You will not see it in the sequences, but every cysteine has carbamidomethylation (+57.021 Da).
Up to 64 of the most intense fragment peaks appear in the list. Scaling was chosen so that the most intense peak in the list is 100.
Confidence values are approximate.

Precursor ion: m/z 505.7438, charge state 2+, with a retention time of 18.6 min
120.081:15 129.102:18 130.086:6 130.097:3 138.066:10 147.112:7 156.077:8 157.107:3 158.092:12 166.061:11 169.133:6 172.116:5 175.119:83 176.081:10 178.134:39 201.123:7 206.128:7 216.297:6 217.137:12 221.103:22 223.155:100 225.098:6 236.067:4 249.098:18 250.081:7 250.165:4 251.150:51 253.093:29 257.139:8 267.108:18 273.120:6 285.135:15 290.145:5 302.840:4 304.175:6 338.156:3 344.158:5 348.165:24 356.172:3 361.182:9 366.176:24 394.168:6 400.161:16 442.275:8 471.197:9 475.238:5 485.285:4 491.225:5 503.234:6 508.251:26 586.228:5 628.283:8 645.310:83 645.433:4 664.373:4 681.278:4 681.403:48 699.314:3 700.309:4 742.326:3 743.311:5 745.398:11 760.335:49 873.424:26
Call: HLDHFADR
Confidence: 0.99
Alternative assignments: n/a
PTMs: none; Formula: C44H63N15O13; Calculated mass: 1009.4730 Da; Matched intensity: 65%; Cleavages seen: 7 of 7; Protein: Ribosomal RNA small subunit methyltransferase C (rsmC, B4EWW4); Species: Proteus mirabilis; Residues the ladder does not order: none
Identified fragments: [(175.119, "y1 +R"), (290.145, "y2 +D"), (361.182, "y3 +A"), (508.251, "y4 +F"), (645.310, "y5 +H"), (760.335, "y6 +D"), (873.424, "y7 +L"), (251.150, "b2 +HL"), (366.176, "b3 +D"), (503.234, "b4 +H"), (157.107, "y1-H2O"), (158.092, "y1-NH3"), (273.120, "y2-NH3"), (344.158, "y3-NH3"), (491.225, "y4-NH3"), (628.283, "y5-NH3"), (742.326, "y6-H2O"), (743.311, "y6-NH3"), (348.165, "b3-H2O"), (223.155, "a2"), (475.238, "a4"), (225.098, "int(DH-CO)"), (253.093, "int(DH)"), (257.139, "int(HF-CO)"), (285.135, "int(HF)"), (356.172, "int(HFA)"), (400.161, "int(DHF)"), (471.197, "int(DHFA)"), (120.081, "imm. F")]

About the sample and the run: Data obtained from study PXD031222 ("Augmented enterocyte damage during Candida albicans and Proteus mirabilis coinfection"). The study covers Candida albicans and Proteus mirabilis HI4320. The proteins were cleaved with trypsin. Spectrometer: Q Exactive HF.